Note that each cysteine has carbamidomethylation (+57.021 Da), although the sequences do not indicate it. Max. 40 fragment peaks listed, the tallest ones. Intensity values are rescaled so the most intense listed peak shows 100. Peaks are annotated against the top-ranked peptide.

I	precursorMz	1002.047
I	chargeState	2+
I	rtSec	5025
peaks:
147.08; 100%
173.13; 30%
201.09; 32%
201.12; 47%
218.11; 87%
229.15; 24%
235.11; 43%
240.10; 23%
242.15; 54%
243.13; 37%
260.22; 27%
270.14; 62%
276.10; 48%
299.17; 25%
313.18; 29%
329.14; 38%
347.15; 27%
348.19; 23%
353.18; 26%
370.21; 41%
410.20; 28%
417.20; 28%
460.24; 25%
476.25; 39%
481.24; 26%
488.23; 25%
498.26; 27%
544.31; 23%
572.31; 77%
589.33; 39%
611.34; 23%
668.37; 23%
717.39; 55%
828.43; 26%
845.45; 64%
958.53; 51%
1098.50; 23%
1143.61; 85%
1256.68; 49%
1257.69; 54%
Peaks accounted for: 147.08 [y1 +Q], 218.11 [y2 +A], 347.15 [y3 +E], 460.24 [y4 +I], 235.11 [b2 +YA], 348.19 [b3 +L], 476.25 [b4 +Q], 589.33 [b5 +L], 717.39 [b6 +Q], 845.45 [b7 +Q], 958.53 [b8 +I], 1143.61 [b10 +QG], 1256.68 [b11 +L], 201.09 [y2-NH3], 329.14 [y3-H2O], 572.31 [b5-NH3], 173.13 [internal-IS-CO], 201.12 [internal-IS], 242.15 [internal-LQ], 243.13 [internal-IE], 299.17 [internal-IQG], 313.18 [internal-ALQ], 370.21 [internal-QLQ], 417.20 [internal-SSIE], 498.26 [internal-QLQQ], 1257.69 [b11 13C]
First choice: YALQLQQIQGLISSIEAQ - 99%
PTMs: none | Elemental formula: C89H147N23O29 | Theoretical neutral mass: 2002.0735 Da | Share of listed intensity explained: 75% | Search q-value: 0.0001

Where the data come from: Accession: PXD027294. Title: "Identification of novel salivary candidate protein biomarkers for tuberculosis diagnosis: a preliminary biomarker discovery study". This one is from Homo sapiens. The protein sample was treated with trypsin for digestion. Spectra from Q Exactive, fragmentation method HCD.